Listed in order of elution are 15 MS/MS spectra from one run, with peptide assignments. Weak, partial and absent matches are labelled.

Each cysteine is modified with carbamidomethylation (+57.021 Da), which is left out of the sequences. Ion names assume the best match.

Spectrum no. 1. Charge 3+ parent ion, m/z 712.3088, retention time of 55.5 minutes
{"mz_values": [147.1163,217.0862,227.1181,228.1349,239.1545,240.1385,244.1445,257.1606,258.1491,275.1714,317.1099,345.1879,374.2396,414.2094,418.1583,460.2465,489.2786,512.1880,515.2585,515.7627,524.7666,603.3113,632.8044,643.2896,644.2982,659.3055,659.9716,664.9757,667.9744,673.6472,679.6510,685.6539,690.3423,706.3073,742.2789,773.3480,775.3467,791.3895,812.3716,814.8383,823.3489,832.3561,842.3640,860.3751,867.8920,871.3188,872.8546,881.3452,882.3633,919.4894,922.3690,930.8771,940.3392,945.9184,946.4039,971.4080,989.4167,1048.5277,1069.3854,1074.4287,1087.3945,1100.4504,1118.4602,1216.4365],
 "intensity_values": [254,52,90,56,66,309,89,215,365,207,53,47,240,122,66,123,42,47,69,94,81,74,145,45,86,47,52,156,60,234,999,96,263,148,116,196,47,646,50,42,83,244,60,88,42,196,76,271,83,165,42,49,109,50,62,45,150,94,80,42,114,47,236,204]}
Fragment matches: 679.6510 [prec-H3PO4 3+] | 791.3895 [y7] | 881.3452 [b15 2+] | 690.3423 [y6] | 832.3561 [b15-H3PO4 2+] | 374.2396 [y3] | 1118.4602 [b10-H3PO4] | 257.1606 [y2-H2O] | 275.1714 [y2] | 1216.4365 [b10] | 773.3480 [b7-H3PO4] | 871.3188 [b7] | 919.4894 [y8] | 989.4167 [b9-H3PO4] | 706.3073 [prec-H2O 3+] | 632.8044 [y11 2+] | 460.2465 [y8 2+] | 414.2094 [b4-H3PO4] | 742.2789 [b6] | 1087.3945 [b9] | 940.3392 [b8-H2O] | 515.7627 [y9-H2O 2+] | 1048.5277 [y9] | 860.3751 [b8-H3PO4] | 644.2982 [b6-H3PO4] | 524.7666 [y9 2+] | 1069.3854 [b9-H2O] | 603.3113 [y5] | 515.2585 [b5-H3PO4] | 418.1583 [int(TSND)] | 228.1349 [int(VQ)] | 317.1099 [int(SND)] | 812.3716 [y14 2+] | 945.9184 [b17-H3PO4 2+] | 930.8771 [b16 2+] | 512.1880 [b4] | 345.1879 [b3] | 922.3690 [b16-NH3 2+]
Sequence: SRTS(+79.97)TEESEEKTSNDVQK (prob. 0.90)

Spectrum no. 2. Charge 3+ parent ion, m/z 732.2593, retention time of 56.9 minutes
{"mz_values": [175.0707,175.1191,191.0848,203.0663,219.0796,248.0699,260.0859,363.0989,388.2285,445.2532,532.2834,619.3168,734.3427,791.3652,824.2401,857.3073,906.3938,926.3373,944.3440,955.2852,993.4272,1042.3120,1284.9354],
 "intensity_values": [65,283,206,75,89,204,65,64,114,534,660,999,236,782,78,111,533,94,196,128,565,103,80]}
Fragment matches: 619.3168 [y7] | 791.3652 [y9] | 532.2834 [y6] | 993.4272 [y11] | 445.2532 [y5] | 906.3938 [y10] | 175.1191 [y1] | 734.3427 [y8] | 191.0848 [a2] | 248.0699 [int(SC)] | 944.3440 [b9-H3PO4] | 955.2852 [b8] | 388.2285 [y4] | 857.3073 [b8-H3PO4] | 1042.3120 [b9] | 219.0796 [b2] | 203.0663 [int(SD)] | 175.0707 [int(SS)] | 260.0859 [int(SDG)] | 363.0989 [int(CSD)]
Sequence: MSTSHS(+79.97)DESCSDGDSSGGGVR (prob. 0.35) or MSTS(+79.97)HSDESCSDGDSSGGGVR (prob. 0.35) or MST(+79.97)SHSDESCSDGDSSGGGVR (prob. 0.20) or MS(+79.97)TSHSDESCSDGDSSGGGVR (prob. 0.05)

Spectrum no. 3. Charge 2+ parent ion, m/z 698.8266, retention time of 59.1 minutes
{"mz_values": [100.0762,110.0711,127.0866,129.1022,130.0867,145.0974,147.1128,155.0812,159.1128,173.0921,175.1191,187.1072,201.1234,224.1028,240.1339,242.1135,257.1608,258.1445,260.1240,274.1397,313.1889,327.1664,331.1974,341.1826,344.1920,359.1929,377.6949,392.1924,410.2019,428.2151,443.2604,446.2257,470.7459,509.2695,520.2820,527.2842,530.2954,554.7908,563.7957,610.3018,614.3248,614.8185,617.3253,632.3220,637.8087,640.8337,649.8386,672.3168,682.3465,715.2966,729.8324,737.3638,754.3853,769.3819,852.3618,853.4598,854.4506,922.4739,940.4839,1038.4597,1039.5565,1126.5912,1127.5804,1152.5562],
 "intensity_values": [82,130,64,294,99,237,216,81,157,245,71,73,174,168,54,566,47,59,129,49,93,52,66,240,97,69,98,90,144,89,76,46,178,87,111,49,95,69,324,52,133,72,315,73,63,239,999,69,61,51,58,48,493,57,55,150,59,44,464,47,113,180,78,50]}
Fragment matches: 649.8386 [prec-H3PO4 2+] | 242.1135 [b3-H2O] | 754.3853 [y7-H3PO4] | 940.4839 [y9-H3PO4] | 563.7957 [y11-H3PO4 2+] | 617.3253 [y6-H3PO4] | 129.1022 [y1-H2O] | 173.0921 [b2] | 341.1826 [b4-H2O] | 145.0974 [a2] | 147.1128 [y1] | 1126.5912 [y11-H3PO4] | 470.7459 [y9-H3PO4 2+] | 159.1128 [int(SV-CO)] | 853.4598 [y8-H3PO4] | 614.3248 [y12-H3PO4 2+] | 110.0711 [imm H] | 260.1240 [b3] | 1039.5565 [y10-H3PO4] | 520.2820 [y10-H3PO4 2+] | 130.0867 [y1-NH3] | 377.6949 [y7-H3PO4 2+] | 344.1920 [y3-H3PO4] | 530.2954 [y5-H3PO4] | 428.2151 [b5-H2O] | 155.0812 [b2-H2O] | 443.2604 [y4-H3PO4] | 187.1072 [int(SV)] | 359.1929 [b4] | 331.1974 [a4] | 682.3465 [b7] | 258.1445 [y2-NH3] | 769.3819 [b8] | 852.3618 [y7] | 715.2966 [y6] | 1152.5562 [b12-H3PO4] | 274.1397 [int(SVS)] | 527.2842 [b6-H2O] | 1038.4597 [y9] | 257.1608 [y2-H2O] | 446.2257 [b5]
Sequence: ATSVSVHSSVS(+79.97)QK (prob. 0.85) or ATSVSVHSS(+79.97)VSQK (prob. 0.10)

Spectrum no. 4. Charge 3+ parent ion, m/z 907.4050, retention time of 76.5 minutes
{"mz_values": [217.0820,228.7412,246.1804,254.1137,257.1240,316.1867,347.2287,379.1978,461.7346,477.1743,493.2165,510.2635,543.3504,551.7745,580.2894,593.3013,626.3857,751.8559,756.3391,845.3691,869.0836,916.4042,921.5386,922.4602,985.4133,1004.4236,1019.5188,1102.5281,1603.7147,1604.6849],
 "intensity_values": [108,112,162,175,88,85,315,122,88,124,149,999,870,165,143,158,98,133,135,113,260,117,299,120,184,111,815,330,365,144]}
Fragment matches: 510.2635 [y9 2+] | 543.3504 [y5] | 1019.5188 [y9] | 1603.7147 [b15-H3PO4] | 347.2287 [y3] | 921.5386 [y9-H3PO4] | 985.4133 [b9-H3PO4] | 254.1137 [b2-H2O] | 551.7745 [y10-H2O 2+] | 246.1804 [y2] | 493.2165 [b9-H3PO4 2+] | 477.1743 [int(PPTT(+79.97))] | 922.4602 [y8] | 916.4042 [b8] | 845.3691 [b7] | 217.0820 [int(SE)] | 626.3857 [y6-H3PO4] | 257.1240 [int(QQ)] | 461.7346 [y8 2+]
Sequence: (+42.01)-TQQSDKDAS(+79.97)VSETTTPPTT(+79.97)PVTVK (prob. 0.60) or (+42.01)-T(+79.97)QQSDKDASVSETTTPPTT(+79.97)PVTVK (prob. 0.10) or (+42.01)-TQQSDKDASVS(+79.97)ETTTPPTT(+79.97)PVTVK (prob. 0.05) or other (prob. 0.25)

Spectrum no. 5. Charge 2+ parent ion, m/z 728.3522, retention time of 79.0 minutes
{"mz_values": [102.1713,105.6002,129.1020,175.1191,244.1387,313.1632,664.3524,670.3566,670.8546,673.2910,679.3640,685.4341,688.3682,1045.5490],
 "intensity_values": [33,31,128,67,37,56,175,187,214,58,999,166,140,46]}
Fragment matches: 679.3640 [prec-H3PO4 2+] | 685.4341 [y6] | 175.1191 [y1] | 673.2910 [b7-H3PO4] | 313.1632 [b3-H3PO4] | 1045.5490 [y10] | 244.1387 [b2]
Sequence: RSS(+79.97)SASDLGIINR (prob. 0.60) or RS(+79.97)SSASDLGIINR (prob. 0.20) or RSSS(+79.97)ASDLGIINR (prob. 0.05) or RSSSAS(+79.97)DLGIINR (prob. 0.05)

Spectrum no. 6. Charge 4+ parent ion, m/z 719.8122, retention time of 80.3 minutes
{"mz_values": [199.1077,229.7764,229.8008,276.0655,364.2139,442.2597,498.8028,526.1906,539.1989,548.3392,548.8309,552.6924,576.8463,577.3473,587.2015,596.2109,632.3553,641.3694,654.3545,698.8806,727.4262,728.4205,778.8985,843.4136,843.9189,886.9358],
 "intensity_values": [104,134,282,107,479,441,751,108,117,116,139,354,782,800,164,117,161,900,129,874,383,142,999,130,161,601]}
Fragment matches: 778.8985 [y14 2+] | 641.3694 [y12 2+] | 698.8806 [y13 2+] | 577.3473 [y11 2+ isotope] | 576.8463 [y11 2+] | 498.8028 [y9 2+] | 886.9358 [y16 2+] | 364.2139 [y6 2+] | 442.2597 [y8 2+] | 727.4262 [y6] | 552.6924 [b9 2+] | 587.2015 [b10-H2O 2+] | 843.9189 [y15 2+ isotope] | 632.3553 [y12-H2O 2+] | 843.4136 [y15 2+] | 596.2109 [b10 2+] | 548.3392 [y10 2+] | 276.0655 [int(CD)] | 199.1077 [b2]
Sequence: TPYHHS(+79.97)DGESECDEGVLGVPTTRPR (prob. 0.45) or T(+79.97)PYHHSDGESECDEGVLGVPTTRPR (prob. 0.35) or TPY(+79.97)HHSDGESECDEGVLGVPTTRPR (prob. 0.10)

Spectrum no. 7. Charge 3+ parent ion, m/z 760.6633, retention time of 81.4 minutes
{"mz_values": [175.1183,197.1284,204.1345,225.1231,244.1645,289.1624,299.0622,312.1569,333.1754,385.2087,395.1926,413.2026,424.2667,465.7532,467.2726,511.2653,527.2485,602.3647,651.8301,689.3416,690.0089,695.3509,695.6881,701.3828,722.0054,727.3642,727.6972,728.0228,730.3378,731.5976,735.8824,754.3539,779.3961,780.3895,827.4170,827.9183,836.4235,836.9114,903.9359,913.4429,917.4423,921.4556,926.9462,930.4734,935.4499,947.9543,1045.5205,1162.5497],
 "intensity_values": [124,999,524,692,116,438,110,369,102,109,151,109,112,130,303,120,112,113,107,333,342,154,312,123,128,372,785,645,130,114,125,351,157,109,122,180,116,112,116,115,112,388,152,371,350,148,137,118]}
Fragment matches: 225.1231 [b2-H3PO4] | 204.1345 [y2] | 930.4734 [y17-H3PO4 2+] | 312.1569 [b3-H3PO4] | 779.3961 [y14-H3PO4 2+] | 1045.5205 [y9] | 465.7532 [y8 2+] | 735.8824 [y13-H3PO4 2+] | 701.3828 [y12 2+] | 836.4235 [y15-H3PO4 2+] | 602.3647 [y5] | 527.2485 [b5-H3PO4] | 413.2026 [b4-H3PO4] | 651.8301 [y11 2+] | 333.1754 [y3]
Sequence: (+42.01)-S(+79.97)LSTNSS(+79.97)VKEDEAQRIEGK (prob. 0.75) or (+42.01)-SLS(+79.97)TNSS(+79.97)VKEDEAQRIEGK (prob. 0.15) or (+42.01)-S(+79.97)LSTNS(+79.97)SVKEDEAQRIEGK (prob. 0.05)

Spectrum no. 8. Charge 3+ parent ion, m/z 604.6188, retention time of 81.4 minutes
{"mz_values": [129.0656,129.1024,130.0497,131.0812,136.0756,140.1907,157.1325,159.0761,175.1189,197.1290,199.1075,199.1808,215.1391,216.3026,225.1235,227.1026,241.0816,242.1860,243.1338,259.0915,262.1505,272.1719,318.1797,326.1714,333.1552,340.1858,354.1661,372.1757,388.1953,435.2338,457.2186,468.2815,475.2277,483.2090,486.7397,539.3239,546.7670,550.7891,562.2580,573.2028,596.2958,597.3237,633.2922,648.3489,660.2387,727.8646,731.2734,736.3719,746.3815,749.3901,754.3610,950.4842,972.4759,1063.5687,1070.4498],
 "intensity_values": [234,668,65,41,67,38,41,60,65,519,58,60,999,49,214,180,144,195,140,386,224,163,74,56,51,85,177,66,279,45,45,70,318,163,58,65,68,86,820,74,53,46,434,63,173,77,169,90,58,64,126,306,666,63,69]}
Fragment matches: 215.1391 [a2] | 562.2580 [y6-H3PO4] | 972.4759 [y10-H3PO4] | 633.2922 [y7-H3PO4] | 259.0915 [int(EE)] | 475.2277 [y5-H3PO4] | 950.4842 [b8-H2O] | 388.1953 [y4-H3PO4] | 262.1505 [y2] | 225.1235 [b2-H2O] | 242.1860 [int(LK)] | 227.1026 [int(PE)] | 354.1661 [b3-H2O] | 660.2387 [y6] | 731.2734 [y7] | 483.2090 [b4-H2O] | 241.0816 [int(EE-H2O)] | 243.1338 [b2] | 736.3719 [y14-H3PO4 2+] | 550.7891 [y11-H3PO4 2+] | 340.1858 [int(PEI)] | 573.2028 [y5] | 468.2815 [int(ELKP)] | 1070.4498 [y10] | 372.1757 [b3] | 175.1189 [y1] | 1063.5687 [b9-H2O] | 159.0761 [int(AS)] | 199.1075 [int(PE-CO)] | 486.7397 [y10-H3PO4 2+] | 746.3815 [y8-H3PO4] | 596.2958 [b5-H2O] | 131.0812 [int(AS-CO)]
Sequence: EIEELKPEIASSGS(+79.97)SR (prob. 0.85) or EIEELKPEIASS(+79.97)GSSR (prob. 0.05) or EIEELKPEIASSGSS(+79.97)R (prob. 0.05)

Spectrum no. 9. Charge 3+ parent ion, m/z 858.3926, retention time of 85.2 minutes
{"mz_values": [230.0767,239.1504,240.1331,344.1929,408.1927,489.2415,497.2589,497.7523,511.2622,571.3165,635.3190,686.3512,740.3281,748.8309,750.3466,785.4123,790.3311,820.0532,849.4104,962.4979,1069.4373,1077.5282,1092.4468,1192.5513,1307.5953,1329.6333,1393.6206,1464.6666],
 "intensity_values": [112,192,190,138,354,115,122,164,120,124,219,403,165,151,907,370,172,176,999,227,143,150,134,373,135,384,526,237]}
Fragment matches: 849.4104 [y8] | 750.3466 [y7] | 1393.6206 [y13] | 686.3512 [y7-CH4SO] | 1329.6333 [y13-CH4SO] | 1192.5513 [y11] | 785.4123 [y8-CH4SO] | 408.1927 [y4] | 1464.6666 [y14] | 962.4979 [y9] | 635.3190 [y6] | 239.1504 [b2-H2O] | 240.1331 [b2-NH3] | 748.8309 [b13 2+] | 1077.5282 [y10] | 344.1929 [b3] | 571.3165 [y6-CH4SO] | 230.0767 [int(ND)]
Sequence: QKSKS(+79.97)DQNLASNDDIVDNLGGM(+15.99)K (prob. 0.55) or QKS(+79.97)KSDQNLASNDDIVDNLGGM(+15.99)K (prob. 0.30) or other (prob. 0.15)

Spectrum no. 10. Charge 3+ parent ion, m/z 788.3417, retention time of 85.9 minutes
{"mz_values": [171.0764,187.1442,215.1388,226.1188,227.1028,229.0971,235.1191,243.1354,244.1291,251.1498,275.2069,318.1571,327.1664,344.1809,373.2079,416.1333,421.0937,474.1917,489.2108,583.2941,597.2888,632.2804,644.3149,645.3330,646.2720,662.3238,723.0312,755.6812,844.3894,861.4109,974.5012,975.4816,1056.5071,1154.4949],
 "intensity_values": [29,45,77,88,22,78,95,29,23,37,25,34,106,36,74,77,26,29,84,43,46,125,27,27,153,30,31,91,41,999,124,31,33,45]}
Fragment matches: 861.4109 [y7] | 646.2720 [b12-H3PO4 2+] | 974.5012 [y8] | 327.1664 [b4-H2O] | 235.1191 [int(PH)] | 755.6812 [prec-H3PO4 3+] | 226.1188 [b3-H2O] | 489.2108 [int(PYNN)] | 416.1333 [int(PHT(+79.97))] | 373.2079 [y3] | 1154.4949 [b11-H3PO4] | 583.2941 [y5-H2O] | 844.3894 [y7-NH3] | 251.1498 [int(HI)] | 662.3238 [b7-H3PO4] | 244.1291 [b3] | 227.1028 [int(PE)]
Sequence: GVSTPHT(+79.97)PS(+79.97)EVHIPYNNPEK (prob. 0.45) or GVST(+79.97)PHTPS(+79.97)EVHIPYNNPEK (prob. 0.30) or GVST(+79.97)PHT(+79.97)PSEVHIPYNNPEK (prob. 0.10) or other (prob. 0.15)

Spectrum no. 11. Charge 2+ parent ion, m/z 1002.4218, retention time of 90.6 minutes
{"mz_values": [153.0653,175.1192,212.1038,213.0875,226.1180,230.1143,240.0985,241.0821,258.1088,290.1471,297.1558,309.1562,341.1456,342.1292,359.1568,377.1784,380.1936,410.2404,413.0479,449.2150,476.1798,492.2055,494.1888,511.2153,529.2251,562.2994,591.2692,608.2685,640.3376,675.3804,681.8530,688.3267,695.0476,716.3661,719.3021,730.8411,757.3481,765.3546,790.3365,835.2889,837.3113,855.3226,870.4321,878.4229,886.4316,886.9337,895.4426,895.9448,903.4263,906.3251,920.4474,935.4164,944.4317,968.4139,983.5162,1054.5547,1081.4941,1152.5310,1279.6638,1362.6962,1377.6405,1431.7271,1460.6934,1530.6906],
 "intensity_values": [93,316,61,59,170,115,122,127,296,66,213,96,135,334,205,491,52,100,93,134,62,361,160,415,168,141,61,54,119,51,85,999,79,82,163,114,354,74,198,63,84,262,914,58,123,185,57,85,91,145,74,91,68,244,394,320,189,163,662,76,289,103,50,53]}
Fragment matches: 688.3267 [y6] | 870.4321 [y8-H3PO4] | 1279.6638 [y12-H3PO4] | 377.1784 [y3] | 983.5162 [y9-H3PO4] | 492.2055 [y4] | 757.3481 [y7-H3PO4] | 342.1292 [b3-NH3] | 1054.5547 [y10-H3PO4] | 175.1192 [y1] | 258.1088 [b2] | 1377.6405 [y12] | 855.3226 [y7] | 968.4139 [y8] | 297.1558 [int(PQA)] | 359.1568 [b3] | 1081.4941 [y9] | 226.1180 [int(PQ)] | 529.2251 [b5-H3PO4] | 1152.5310 [y10] | 906.3251 [b8-NH3] | 341.1456 [b3-H2O] | 241.0821 [b2-NH3] | 240.0985 [b2-H2O] | 640.3376 [y12-H3PO4 2+] | 230.1143 [a2] | 730.8411 [y13-H3PO4 2+] | 410.2404 [int(PQAI)] | 837.3113 [y7-H2O] | 290.1471 [y2] | 835.2889 [b7-NH3] | 591.2692 [y5]
Sequence: QETST(+79.97)PQAILS(+79.97)PVDSDR (prob. 0.98)

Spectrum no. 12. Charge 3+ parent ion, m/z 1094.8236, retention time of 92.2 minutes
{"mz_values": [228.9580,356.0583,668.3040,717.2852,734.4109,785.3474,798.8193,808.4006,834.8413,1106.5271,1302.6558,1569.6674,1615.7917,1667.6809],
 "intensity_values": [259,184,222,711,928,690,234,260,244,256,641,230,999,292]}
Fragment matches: 1615.7917 [y14] | 734.4109 [y6] | 717.2852 [b12 2+] | 785.3474 [b14-H3PO4 2+] | 1302.6558 [y11] | 1667.6809 [b14] | 808.4006 [y14 2+] | 1106.5271 [y9] | 798.8193 [b13 2+] | 1569.6674 [b14-H3PO4] | 668.3040 [b12-H3PO4 2+]
Sequence: SRS(+79.97)PSEHDISEQYAPESPVEQDPYVVEK (prob. 0.35) or SRSPS(+79.97)EHDISEQYAPESPVEQDPYVVEK (prob. 0.10) or SRSPSEHDIS(+79.97)EQYAPESPVEQDPYVVEK (prob. 0.10) or other (prob. 0.45)

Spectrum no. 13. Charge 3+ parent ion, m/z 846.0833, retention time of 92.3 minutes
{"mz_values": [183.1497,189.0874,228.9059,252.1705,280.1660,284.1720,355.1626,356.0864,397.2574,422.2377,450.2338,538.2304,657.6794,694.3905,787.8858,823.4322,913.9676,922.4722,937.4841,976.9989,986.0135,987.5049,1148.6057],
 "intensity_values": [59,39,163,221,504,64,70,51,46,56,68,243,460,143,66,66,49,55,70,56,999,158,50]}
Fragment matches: 986.0135 [y18 2+] | 694.3905 [y6] | 355.1626 [b4-H3PO4] | 937.4841 [y17 2+] | 823.4322 [y7] | 284.1720 [y2] | 356.0864 [b3] | 397.2574 [y3] | 189.0874 [b2]
Sequence: TSS(+79.97)PLPPTSVTTVEHVEPAEIHK (prob. 0.80) or other (prob. 0.20)

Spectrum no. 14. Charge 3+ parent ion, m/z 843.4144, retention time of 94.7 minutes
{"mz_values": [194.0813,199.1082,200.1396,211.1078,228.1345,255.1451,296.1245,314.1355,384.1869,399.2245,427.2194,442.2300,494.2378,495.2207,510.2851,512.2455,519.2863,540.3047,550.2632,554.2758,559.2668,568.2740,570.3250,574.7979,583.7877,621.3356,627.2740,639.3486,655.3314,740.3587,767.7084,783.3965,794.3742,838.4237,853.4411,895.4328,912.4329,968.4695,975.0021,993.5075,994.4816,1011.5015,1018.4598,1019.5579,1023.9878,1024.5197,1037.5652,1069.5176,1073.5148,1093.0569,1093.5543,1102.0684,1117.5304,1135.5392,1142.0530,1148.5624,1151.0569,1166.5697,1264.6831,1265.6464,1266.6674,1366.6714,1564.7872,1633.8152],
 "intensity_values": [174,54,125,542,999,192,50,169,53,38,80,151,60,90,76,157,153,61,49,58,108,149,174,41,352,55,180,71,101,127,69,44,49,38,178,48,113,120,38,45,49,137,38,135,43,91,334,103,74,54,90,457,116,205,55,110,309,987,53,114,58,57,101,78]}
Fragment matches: 228.1345 [b2] | 1166.5697 [y10] | 211.1078 [b2-NH3] | 1102.0684 [y20-H3PO4 2+] | 583.7877 [y10 2+] | 1151.0569 [y20 2+] | 255.1451 [y2] | 627.2740 [y5] | 853.4411 [y7] | 570.3250 [int(PSEKK)] | 314.1355 [int(PSE)] | 512.2455 [y4] | 442.2300 [int(PSEK)] | 740.3587 [y6] | 200.1396 [a2] | 968.4695 [y8] | 1265.6464 [y11] | 1148.5624 [y10-H2O] | 1069.5176 [y9] | 1564.7872 [y14] | 655.3314 [int(PTDLLD)] | 495.2207 [y4-NH3] | 427.2194 [y7 2+] | 1633.8152 [y15-H3PO4] | 767.7084 [y20 3+] | 540.3047 [int(PTDLL)] | 494.2378 [y4-H2O] | 1366.6714 [y12] | 1142.0530 [y20-H2O 2+] | 199.1082 [int(PT)] | 1264.6831 [b12-H3PO4] | 384.1869 [y3] | 296.1245 [int(PSE-H2O)] | 994.4816 [y17 2+] | 399.2245 [b7 2+]
Sequence: VQPSEKKS(+79.97)PTTVPTDLLDQEVH (prob. 0.90)

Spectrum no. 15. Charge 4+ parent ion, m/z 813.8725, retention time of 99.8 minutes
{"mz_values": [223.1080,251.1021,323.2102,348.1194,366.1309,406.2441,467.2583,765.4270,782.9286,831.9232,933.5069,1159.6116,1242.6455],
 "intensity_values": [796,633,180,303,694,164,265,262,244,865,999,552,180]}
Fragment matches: 933.5069 [y8] | 831.9232 [y14 2+] | 223.1080 [a2] | 366.1309 [b3] | 251.1021 [b2] | 1159.6116 [y10] | 348.1194 [b3-H2O] | 467.2583 [y8 2+] | 765.4270 [y6] | 782.9286 [y14-H3PO4 2+] | 323.2102 [int(PPK)] | 1242.6455 [y11-H3PO4]
Sequence: YSDYDGTSRLPS(+79.97)PAPPKT(+79.97)PEPAYTVLNR (prob. 0.60) or YSDYDGTS(+79.97)RLPSPAPPKT(+79.97)PEPAYTVLNR (prob. 0.15) or YSDYDGT(+79.97)SRLPSPAPPKT(+79.97)PEPAYTVLNR (prob. 0.10) or other (prob. 0.15)

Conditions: Sample origin: Caenorhabditis elegans. Conditions of this sample: material: whole animals, neuronal proteins labelled by TurboID; genotype: pan-neuronal pkc-1(A160E) gain of function; pan-neuronal TurboID; time: young adult; extract: streptavidin-enriched proteins, phosphopeptides. Protease for the digest: trypsin. Setup: Q Exactive HF, HCD.